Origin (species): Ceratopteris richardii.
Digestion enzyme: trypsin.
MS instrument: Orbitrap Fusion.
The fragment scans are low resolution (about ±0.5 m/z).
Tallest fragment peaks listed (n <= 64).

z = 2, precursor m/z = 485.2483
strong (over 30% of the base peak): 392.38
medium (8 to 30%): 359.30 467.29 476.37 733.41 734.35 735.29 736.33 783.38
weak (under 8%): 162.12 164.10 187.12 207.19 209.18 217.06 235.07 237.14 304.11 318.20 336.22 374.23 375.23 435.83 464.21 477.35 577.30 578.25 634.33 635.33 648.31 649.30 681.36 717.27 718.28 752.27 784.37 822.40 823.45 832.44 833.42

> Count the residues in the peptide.
Residue count: 9.

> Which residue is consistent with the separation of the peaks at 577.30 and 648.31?
A residue mass of 71.04, that of alanine (A), matches the observed gap of 71.01.

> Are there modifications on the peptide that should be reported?
Nope.

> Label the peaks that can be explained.
y4 = 464.21, y5 +L = 577.30, y6 +A = 648.31, y7 +S = 735.29, y8 +S = 822.40, b2 +FS = 235.07, y7-H2O = 717.27, y7-H2O^2 = 359.30, a2 = 207.19, p-H2O^2 = 476.37, y5 iso1 = 578.25, y6 iso1 = 649.30, y7 iso1 = 736.33

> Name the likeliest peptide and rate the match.
#1 FSSALDTTK (firm)